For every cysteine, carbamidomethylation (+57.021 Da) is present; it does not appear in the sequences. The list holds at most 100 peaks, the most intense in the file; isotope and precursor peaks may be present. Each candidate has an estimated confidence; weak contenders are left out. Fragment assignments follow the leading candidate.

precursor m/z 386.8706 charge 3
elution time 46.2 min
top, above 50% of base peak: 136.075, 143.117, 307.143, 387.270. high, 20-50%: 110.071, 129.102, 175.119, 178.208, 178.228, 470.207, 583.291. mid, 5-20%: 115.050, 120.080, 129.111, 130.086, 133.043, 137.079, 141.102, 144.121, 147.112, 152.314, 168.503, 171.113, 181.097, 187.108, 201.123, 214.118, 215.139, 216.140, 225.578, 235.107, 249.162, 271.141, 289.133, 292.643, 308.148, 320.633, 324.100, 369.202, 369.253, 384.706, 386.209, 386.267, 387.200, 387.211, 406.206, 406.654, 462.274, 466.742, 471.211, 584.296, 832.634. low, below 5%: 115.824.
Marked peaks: 147.11 [y1] | 307.14 [y2] | 470.21 [y3] | 583.29 [y4] | 171.11 [b2] | 129.10 [y1-H2O] | 130.09 [y1-NH3] | 289.13 [y2-H2O] | 143.12 [a2] | 324.10 [int. YC] | 406.21 [int. YK[+114.0429]] | 133.04 [imm(C(cam))] | 136.08 [imm(Y)] | 137.08 [imm(Y) M+1] | 144.12 [a2 M+1] | 308.15 [y2 M+1] | 471.21 [y3 M+1] | 584.30 [y4 M+1]
Possible identities:
1. GIYK[+114.0429]LYCK | very strong, 99%
PTMs: a diglycine remnant of ubiquitin on K4
Precursor error: -0.3 ppm
Explained intensity: 51%
Source protein: PHD finger protein 6 (PHF6, Q8IWS0)
Location: 320-327
Measured neutral mass: 1157.590 Da
Stretches of unproven order: G1-I2, Y3-K4

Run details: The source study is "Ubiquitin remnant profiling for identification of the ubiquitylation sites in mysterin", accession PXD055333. Derived from Homo sapiens. The sample: strain: HEK293T; material: cells; genotype: mysterin RING finger mutant (H4014N) overexpression; extract: K-ε-GG ubiquitin remnant peptide enrichment. The peptides result from digestion with trypsin. The instrument in this experiment was Orbitrap Fusion Lumos; ions were fragmented by HCD.